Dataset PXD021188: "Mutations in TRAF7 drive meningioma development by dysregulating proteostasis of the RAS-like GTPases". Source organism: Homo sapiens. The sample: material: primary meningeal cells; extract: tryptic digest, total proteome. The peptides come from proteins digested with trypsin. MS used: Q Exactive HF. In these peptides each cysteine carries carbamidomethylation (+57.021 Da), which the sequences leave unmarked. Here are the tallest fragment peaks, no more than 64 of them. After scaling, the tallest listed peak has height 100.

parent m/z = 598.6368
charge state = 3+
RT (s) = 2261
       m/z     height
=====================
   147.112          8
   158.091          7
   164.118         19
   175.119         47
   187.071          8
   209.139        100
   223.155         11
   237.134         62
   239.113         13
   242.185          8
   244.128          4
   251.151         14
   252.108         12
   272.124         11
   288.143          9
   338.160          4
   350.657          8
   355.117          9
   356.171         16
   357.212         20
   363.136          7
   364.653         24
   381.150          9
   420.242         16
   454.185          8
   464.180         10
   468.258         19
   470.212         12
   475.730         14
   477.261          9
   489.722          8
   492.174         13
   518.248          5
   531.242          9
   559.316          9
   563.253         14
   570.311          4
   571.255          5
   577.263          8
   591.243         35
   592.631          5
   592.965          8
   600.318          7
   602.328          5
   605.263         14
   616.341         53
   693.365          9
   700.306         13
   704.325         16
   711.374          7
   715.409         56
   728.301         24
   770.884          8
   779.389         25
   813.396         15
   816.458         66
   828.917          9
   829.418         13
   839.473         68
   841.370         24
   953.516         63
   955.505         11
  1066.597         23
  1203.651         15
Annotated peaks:
175.119 y1
559.316 y5
616.341 y6
715.409 y7
816.458 y8
953.516 y9
477.261 y9^2
1066.597 y10
1203.651 y11
602.328 y11^2
779.389 y14^2
828.917 y15^2
237.134 b2
454.185 b4
591.243 b5
728.301 b6
364.653 b6^2
489.722 b8^2
158.091 y1-NH3
468.258 y9-H2O^2
770.884 y14-NH3^2
531.242 b9-H2O^2
209.139 a2
563.253 a5
700.306 a6
592.631 precursor-H2O^3
592.965 precursor-NH3^3
223.155 internal HL-CO
239.113 internal HT
251.151 internal HL
355.117 internal CGH
492.174 internal CGHH
829.418 y15^2+i
Top hit: HVCGHHLHTVGGVVER (very strong)
PTMs: only the fixed ones
Formula: C76H120N28O21S
Calculated mass: 1792.8904 Da
Precursor error: -1.0 ppm
Source protein: RELT-like protein 1 (RELL1, Q8IUW5)
Residues: 174-189
Species: Homo sapiens
Precursor neutral mass: 1792.889 Da
Order taken from the database: C3-G4, G12-E15